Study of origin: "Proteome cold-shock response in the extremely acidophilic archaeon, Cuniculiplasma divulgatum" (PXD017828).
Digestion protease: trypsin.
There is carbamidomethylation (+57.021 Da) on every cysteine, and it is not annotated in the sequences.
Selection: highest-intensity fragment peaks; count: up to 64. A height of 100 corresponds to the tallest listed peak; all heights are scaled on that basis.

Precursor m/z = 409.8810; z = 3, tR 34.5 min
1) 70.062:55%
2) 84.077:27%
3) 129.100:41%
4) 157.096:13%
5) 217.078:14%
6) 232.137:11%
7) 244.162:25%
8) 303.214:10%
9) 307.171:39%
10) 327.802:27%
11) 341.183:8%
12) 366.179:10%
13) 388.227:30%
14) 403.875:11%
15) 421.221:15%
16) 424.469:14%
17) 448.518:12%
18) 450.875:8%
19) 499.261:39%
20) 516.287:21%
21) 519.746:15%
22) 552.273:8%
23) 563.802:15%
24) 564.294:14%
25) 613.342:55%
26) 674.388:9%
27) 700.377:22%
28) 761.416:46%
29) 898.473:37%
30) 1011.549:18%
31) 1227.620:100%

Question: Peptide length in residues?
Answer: A total of 10 residues.

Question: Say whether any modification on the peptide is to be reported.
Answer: No.

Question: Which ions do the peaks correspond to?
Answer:
303.214: y2 +KR
674.388: y5 +EEI
761.416: y6 +S
898.473: y7 +H
1011.549: y8 +I
563.802: y9²⁺ +D
217.078: b2 +TD
403.875: precursor-H2O³⁺
366.179: internal DIH

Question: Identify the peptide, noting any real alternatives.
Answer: TDIHSEEIKR 0.99

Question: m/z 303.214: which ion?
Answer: Identity of m/z 303.214: y2 - the last 2 residues (KR), charge 1+.

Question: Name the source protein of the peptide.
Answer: protein-synthesizing GTPase (CPM_1681, A0A1R4A928), residues 34 to 43 (shared; other genes: 1).